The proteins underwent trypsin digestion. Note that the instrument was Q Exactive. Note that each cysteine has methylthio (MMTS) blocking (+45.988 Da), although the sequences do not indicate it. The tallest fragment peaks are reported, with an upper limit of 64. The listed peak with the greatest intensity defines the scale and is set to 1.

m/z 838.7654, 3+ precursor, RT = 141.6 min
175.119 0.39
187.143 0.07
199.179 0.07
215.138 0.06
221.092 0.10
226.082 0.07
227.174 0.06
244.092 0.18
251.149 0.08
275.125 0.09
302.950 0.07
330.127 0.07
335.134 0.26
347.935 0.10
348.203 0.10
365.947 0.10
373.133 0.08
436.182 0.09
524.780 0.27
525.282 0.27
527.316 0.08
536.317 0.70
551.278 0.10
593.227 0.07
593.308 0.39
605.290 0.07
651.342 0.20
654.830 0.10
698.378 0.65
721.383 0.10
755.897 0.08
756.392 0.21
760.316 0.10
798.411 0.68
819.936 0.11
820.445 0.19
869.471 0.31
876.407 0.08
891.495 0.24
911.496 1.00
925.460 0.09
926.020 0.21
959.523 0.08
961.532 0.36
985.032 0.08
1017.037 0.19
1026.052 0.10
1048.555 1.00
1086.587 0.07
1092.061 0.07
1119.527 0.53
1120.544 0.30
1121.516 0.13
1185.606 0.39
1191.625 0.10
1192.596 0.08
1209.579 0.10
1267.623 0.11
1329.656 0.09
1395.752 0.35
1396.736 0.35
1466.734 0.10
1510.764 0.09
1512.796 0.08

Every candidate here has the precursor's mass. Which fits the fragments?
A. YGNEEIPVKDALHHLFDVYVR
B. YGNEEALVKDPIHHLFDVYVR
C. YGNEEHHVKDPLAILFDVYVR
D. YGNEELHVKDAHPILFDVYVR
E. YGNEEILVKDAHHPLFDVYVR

B

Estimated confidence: 0.99
Peak annotations: [(175.12, "y1+"), (536.32, "y4+"), (651.34, "y5+"), (798.41, "y6+"), (911.50, "y7+"), (1048.56, "y8+"), (524.78, "y8++"), (1185.61, "y9+"), (593.31, "y9++"), (1395.75, "y11+"), (698.38, "y11++"), (1510.76, "y12+"), (755.90, "y12++"), (819.94, "y13++"), (869.47, "y14++"), (926.02, "y15++"), (961.53, "y16++"), (1026.05, "y17++"), (221.09, "b2+"), (335.13, "b3+"), (876.41, "b8+"), (1119.53, "b10+"), (1329.66, "b12+"), (1466.73, "b13+"), (1017.04, "y17-H2O++"), (760.32, "b7-NH3+"), (226.08, "int(NE-H2O)"), (244.09, "int(NE)"), (251.15, "int(IH)"), (275.13, "int(HH)"), (330.13, "int(EEA)"), (348.20, "int(PIH)"), (373.13, "int(NEE)"), (525.28, "y8++ isotope")]